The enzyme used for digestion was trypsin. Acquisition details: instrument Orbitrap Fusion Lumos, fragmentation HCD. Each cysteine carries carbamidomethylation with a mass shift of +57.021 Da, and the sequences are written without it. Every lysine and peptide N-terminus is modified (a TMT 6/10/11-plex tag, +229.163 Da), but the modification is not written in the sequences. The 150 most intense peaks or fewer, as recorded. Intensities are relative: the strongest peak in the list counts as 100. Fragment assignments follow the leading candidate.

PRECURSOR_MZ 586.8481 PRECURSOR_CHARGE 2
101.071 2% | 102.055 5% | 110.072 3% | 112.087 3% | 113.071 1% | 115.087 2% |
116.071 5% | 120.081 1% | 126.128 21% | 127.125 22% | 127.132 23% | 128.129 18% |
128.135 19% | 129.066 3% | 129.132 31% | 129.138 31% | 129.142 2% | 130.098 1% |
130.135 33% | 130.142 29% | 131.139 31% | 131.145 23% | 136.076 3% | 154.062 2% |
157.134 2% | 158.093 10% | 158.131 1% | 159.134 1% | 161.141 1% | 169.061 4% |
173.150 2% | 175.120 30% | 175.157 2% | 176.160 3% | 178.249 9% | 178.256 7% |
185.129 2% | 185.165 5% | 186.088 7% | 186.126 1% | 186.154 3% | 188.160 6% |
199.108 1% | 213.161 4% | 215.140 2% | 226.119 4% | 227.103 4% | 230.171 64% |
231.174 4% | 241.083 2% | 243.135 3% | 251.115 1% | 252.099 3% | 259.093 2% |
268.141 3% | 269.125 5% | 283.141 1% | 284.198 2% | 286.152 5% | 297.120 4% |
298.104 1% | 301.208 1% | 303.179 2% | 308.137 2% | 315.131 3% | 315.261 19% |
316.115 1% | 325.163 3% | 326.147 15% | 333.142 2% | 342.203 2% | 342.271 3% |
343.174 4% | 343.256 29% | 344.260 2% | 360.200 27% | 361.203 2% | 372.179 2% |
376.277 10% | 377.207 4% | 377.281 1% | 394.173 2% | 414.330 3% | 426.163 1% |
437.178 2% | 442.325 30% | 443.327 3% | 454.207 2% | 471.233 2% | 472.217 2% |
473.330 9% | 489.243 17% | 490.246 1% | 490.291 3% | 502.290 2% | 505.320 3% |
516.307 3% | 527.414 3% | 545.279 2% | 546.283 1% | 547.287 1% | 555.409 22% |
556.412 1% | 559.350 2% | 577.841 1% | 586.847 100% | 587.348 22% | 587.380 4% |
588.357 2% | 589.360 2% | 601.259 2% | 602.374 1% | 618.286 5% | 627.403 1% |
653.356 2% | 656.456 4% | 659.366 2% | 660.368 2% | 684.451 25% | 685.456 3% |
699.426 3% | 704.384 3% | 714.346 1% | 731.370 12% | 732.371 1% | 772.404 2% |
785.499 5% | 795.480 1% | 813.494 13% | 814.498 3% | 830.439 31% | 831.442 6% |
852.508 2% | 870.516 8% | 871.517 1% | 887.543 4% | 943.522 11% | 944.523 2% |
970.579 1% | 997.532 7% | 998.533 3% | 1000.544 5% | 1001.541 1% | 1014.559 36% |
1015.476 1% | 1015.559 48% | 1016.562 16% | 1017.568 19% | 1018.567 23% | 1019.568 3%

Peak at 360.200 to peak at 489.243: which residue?
A difference of 129.043 is observed; it matches glutamate (E), residue mass 129.043.

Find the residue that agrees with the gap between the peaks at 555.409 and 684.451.
The step is 129.042; glutamate (E) has residue mass 129.043 and matches it.

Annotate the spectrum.
175.120: y1, 303.179: y2, 360.200: y3, 489.243: y4, 618.286: y5, 731.370: y6, 830.439: y7, 343.256: b1, 442.325: b2, 555.409: b3, 684.451: b4, 813.494: b5, 870.516: b6, 158.093: y1-NH3, 286.152: y2-NH3, 343.174: y3-NH3, 471.233: y4-H2O, 472.217: y4-NH3, 601.259: y5-NH3, 714.346: y6-NH3, 795.480: b5-H2O, 852.508: b6-H2O, 315.261: a1, 414.330: a2, 527.414: a3, 656.456: a4, 785.499: a5, 577.841: precursor-H2O^2, 586.847: precursor^2, 185.165: int VI-CO, 186.088: int GQ, 213.161: int VI, 215.140: int IE-CO, 241.083: int EE-H2O, 243.135: int IE, 259.093: int EE, 297.120: int EGQ-H2O, 298.104: int EEG-H2O, 315.131: int EGQ, 316.115: int EEG, 342.203: int VIE, 372.179: int IEE, 101.071: imm Q, 102.055: imm E, 112.087: imm R-NH3, 230.171: tag ion, 126.128: tag reporter, 127.125: tag reporter, 127.132: tag reporter, 128.129: tag reporter, 128.135: tag reporter, 129.132: tag reporter, 129.138: tag reporter, 129.142: tag reporter, 130.135: tag reporter, 130.142: tag reporter, 131.139: tag reporter, 131.145: tag reporter, 231.174: tag ion 13C, 344.260: b1 13C, 361.203: y3 13C, 443.327: b2 13C, 490.246: y4 13C, 556.412: b3 13C, 587.348: precursor^2 13C, 685.456: b4 13C, 732.371: y6 13C, 814.498: b5 13C, 831.442: y7 13C, 871.517: b6 13C

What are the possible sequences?
IVIEEGQR 99%

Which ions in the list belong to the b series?
b1, b2, b3, b4, b5 and b6.